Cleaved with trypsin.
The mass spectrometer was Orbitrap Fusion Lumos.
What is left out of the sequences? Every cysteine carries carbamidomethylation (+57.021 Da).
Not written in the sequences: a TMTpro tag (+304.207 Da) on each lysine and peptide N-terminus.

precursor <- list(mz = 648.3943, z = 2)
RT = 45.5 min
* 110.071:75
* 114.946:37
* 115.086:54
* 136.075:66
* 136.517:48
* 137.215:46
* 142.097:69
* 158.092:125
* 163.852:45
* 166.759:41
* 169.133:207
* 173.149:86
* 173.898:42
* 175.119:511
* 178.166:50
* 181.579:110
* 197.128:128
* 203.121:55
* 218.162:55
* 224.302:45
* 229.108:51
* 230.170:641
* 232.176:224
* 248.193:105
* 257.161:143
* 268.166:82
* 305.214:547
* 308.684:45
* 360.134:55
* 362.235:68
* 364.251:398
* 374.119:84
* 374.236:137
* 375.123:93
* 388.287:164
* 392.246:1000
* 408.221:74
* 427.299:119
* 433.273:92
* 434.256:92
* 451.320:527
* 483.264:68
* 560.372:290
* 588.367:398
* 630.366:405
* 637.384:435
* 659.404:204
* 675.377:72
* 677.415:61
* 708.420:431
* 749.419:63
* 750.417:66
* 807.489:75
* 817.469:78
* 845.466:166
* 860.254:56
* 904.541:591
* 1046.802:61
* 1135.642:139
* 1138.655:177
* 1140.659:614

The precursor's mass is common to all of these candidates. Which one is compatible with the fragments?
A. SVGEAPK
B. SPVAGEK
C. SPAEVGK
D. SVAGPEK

Choice B, SPVAGEK.

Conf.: 99%
Peak identities:
451.320 → y1
637.384 → y3
708.420 → y4
807.489 → y5
904.541 → y6
392.246 → b1
588.367 → b3
659.404 → b4
845.466 → b6
364.251 → a1
560.372 → a3
817.469 → a6
169.133 → internal-PV-CO
197.128 → internal-PV
268.166 → internal-PVA
305.214 → intact tag